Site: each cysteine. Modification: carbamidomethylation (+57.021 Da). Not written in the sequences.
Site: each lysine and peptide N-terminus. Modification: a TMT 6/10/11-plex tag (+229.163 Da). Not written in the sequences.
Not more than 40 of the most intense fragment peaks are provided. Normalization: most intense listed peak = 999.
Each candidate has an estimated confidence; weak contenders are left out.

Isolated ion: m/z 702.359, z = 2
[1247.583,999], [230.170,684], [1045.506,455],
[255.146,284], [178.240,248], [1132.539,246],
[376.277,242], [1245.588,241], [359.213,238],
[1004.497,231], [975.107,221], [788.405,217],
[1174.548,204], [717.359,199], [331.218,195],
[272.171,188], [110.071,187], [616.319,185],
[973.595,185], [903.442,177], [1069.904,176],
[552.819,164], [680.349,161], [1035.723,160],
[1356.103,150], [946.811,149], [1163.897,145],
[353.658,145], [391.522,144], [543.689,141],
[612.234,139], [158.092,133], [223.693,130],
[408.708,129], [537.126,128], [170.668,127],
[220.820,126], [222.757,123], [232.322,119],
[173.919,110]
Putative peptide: EGAETWTQPR (99%)
Molecular formula: C58[13C]4H95N16[15N]O20
Calculated monoisotopic mass: 1402.7044 Da
Matched intensity: 40%
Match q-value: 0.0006
Observed mass: 1402.703 Da
Order not shown by the fragments: G2-E4, P9-R10
Annotated peaks:
272.171	y2
788.405	y6
1045.506	y9
359.213	b1
616.319	b4
717.359	b5
903.442	b6
1004.497	b7
1132.539	b8
158.092	y1-NH3
255.146	y2-NH3
331.218	a1
230.170	tag ion

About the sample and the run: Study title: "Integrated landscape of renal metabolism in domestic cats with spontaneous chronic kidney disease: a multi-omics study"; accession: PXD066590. Sample origin: Felis catus. Sample conditions: material: kidney medulla. Digested with trypsin. Tandem mass spectra were obtained on Orbitrap Fusion Lumos.